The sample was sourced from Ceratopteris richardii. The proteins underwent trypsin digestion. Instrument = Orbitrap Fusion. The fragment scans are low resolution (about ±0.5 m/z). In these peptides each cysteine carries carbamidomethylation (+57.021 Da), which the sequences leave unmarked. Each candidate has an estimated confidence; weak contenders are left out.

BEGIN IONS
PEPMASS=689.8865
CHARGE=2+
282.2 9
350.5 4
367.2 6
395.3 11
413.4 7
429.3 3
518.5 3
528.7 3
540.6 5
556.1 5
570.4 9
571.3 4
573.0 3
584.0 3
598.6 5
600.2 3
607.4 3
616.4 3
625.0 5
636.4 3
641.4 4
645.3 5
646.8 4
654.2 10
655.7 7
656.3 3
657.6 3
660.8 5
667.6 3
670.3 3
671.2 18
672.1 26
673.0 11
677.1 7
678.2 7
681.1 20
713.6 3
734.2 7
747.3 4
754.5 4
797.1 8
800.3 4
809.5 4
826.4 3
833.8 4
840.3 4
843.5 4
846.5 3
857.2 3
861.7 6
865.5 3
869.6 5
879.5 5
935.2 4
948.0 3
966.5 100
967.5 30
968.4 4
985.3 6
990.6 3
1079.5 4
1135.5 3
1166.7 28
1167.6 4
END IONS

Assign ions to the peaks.
282.2 b3-H2O, 395.3 b4-H2O, 413.4 b4, 607.4 y5, 681.1 precursor-H2O++, 754.5 b7-H2O, 966.5 y8, 967.5 y8 isotope, 1079.5 y9, 1166.7 y10, 1167.6 y10 isotope

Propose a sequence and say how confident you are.
LVSIPYVDMTLK
Assignment confidence: 0.99
Alternatives: none in contention

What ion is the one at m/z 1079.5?
The ion y9 accounts for m/z 1079.5: the last 9 residues (IPYVDMTLK), charge 1+.

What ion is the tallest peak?
m/z 966.5 is identified as y8, representing the last 8 residues (PYVDMTLK), charge 1+.